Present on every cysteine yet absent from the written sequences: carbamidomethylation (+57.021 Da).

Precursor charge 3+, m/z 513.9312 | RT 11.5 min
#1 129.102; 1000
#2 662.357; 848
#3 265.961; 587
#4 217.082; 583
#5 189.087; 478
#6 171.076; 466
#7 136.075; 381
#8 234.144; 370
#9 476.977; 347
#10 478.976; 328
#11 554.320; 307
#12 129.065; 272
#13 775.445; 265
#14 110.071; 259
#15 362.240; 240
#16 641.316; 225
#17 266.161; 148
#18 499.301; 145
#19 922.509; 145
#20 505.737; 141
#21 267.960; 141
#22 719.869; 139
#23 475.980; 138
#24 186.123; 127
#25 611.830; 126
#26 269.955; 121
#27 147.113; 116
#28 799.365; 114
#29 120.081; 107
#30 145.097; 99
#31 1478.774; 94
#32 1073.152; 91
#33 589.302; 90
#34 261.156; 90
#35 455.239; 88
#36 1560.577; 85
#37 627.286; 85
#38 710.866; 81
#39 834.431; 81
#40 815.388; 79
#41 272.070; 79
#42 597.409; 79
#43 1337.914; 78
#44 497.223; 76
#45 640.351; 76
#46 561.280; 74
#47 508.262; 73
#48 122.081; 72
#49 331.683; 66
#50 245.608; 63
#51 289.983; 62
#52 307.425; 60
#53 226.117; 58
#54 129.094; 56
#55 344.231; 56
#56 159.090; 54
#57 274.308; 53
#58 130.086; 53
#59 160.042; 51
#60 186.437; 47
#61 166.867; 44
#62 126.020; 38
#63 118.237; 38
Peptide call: TDTDGKFLYHKSK
Est. probability: 0.99
Next best: none close
Modified residues: none
Molecular formula: C69H106N18O22
Precursor mass error: -0.7 ppm
Backbone bonds with an ion: 11 of 12
Source protein: Protein AMBP (AMBP, P02760)
Residues: 101-113
Stretches of unproven order: G5-K6
Fragment ions: 110.071 (immonium H), 120.081 (immonium F), 129.102 (y1-H2O), 130.086 (y1-NH3), 136.075 (immonium Y), 147.113 (y1), 186.123 (int(GK)), 189.087 (a2), 217.082 (b2), 234.144 (y2), 266.161 (int(HK)), 331.683 (y5^2), 344.231 (y3-H2O), 362.240 (y3), 499.301 (y4), 508.262 (p-NH3^3), 554.320 (y9^2), 561.280 (int(FLYH)), 611.830 (y10^2), 662.357 (y5), 710.866 (y12-H2O^2), 719.869 (y12^2), 775.445 (y6), 922.509 (y7)

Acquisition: This one is from Homo sapiens. Experimental condition: material: urine; time: within 72 hours of birth; extract: MStern Blotting tryptic digest. The proteins had been digested by trypsin. Fragmentation was carried out by HCD, with Q Exactive as the instrument.